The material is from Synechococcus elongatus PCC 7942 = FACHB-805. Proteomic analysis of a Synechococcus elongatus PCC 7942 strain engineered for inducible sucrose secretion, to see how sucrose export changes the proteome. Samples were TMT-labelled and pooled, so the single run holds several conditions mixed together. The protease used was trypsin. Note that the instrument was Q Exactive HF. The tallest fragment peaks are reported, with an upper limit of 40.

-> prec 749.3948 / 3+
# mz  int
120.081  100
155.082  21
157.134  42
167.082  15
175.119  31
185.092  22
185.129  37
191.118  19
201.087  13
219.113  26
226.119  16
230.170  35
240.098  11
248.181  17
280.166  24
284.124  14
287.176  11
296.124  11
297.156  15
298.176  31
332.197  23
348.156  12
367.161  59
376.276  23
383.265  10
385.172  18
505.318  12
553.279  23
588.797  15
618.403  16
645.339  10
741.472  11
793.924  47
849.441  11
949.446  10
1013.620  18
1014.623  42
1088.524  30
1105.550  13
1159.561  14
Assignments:
175.119	y1
1105.550	y10
553.279	y10++
588.797	y11++
645.339	y12++
793.924	y15++
185.129	b2
332.197	b3
1088.524	y10-NH3
1159.561	y11-NH3
849.441	y16-NH3++
157.134	a2
155.082	int. PG
167.082	int. PS-H2O
185.092	int. PS
191.118	int. FA-CO
201.087	int. AE
219.113	int. FA
226.119	int. QP
280.166	int. PSL-H2O
298.176	int. PSL
348.156	int. FAE
120.081	Imm-F
Match: ALFAEQPSLIAPGGNAYTNRR
Confidence: 90%
Mods: none | Chemical formula: C99H156N30O30 | Theoretical neutral mass: 2245.1604 Da | Error: +1.0 ppm | Matched intensity: 64% | Bond coverage: 7 of 20 | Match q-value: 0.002 | Observed mass: 2245.163 Da